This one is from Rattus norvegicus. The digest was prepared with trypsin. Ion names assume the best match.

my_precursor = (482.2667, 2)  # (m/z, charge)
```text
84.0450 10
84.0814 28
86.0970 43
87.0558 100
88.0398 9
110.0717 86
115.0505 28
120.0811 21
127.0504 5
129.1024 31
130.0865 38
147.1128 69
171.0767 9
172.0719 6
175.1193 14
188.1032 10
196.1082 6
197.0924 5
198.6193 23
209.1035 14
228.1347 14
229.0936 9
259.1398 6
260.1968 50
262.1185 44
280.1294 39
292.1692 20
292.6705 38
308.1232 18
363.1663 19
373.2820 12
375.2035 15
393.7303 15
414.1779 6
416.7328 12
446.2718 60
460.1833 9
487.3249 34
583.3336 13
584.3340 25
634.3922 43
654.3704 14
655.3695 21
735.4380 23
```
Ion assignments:
84.08	imm. K-NH3
86.10	imm. L/I
87.06	a2
115.05	b2
120.08	imm. F
129.10	y1-H2O
130.09	y1-NH3
147.11	y1
172.07	int(GN)
228.13	int(NI)
229.09	b3
260.20	y2
262.12	int(FN)
363.17	int(NTF)
373.28	y3
375.20	int(FNI)
416.73	y7-NH3++
460.18	b5-NH3
487.32	y4
634.39	y5
735.44	y6
Proposed peptides:
  GGNTFNILK - 0.99
Modifications: none
Theoretical neutral mass: 962.5185 Da
Backbone bonds with an ion: 7 of 8
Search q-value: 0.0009
Specificity: one end was not made by the enzyme
Order not fixed by the main ion series: none